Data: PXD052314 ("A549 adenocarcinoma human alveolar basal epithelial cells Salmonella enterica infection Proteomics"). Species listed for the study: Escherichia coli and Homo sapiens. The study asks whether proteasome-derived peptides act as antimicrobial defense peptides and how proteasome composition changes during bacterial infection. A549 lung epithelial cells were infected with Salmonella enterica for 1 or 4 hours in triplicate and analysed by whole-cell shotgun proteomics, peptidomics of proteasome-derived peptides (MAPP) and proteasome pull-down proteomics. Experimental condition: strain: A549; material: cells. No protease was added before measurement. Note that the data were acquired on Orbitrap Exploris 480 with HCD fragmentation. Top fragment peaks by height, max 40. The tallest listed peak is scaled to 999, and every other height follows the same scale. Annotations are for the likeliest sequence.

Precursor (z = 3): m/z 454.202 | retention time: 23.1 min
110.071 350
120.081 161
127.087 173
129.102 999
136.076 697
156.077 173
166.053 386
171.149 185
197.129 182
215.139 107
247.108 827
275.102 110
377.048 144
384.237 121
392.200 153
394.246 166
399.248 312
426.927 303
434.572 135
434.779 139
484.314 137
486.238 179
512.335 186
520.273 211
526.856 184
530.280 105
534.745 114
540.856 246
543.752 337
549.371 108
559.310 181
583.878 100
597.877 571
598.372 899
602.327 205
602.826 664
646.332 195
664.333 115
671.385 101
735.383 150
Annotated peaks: {"y6": 646.332, "y7^2": 392.200, "y9^2": 486.238, "y10^2": 543.752, "b2": 275.102, "y10-H2O^2": 534.745, "a2": 247.108, "imm(H)": 110.071, "imm(F)": 120.081, "imm(Y)": 136.076}
Peptide call: [-17.0265]-QYDSTHGKFHGT - probable, 90%
Mods: cyclisation to pyroglutamate on the N-terminus; Elemental formula: C60H81N17O20; Monoisotopic mass: 1359.5844 Da; Intensity explained: 29%; Bond coverage: 4 of 11; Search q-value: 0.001; Protein: Glyceraldehyde-3-phosphate dehydrogenase (GAPDH, P04406); Measured neutral mass: 1359.584 Da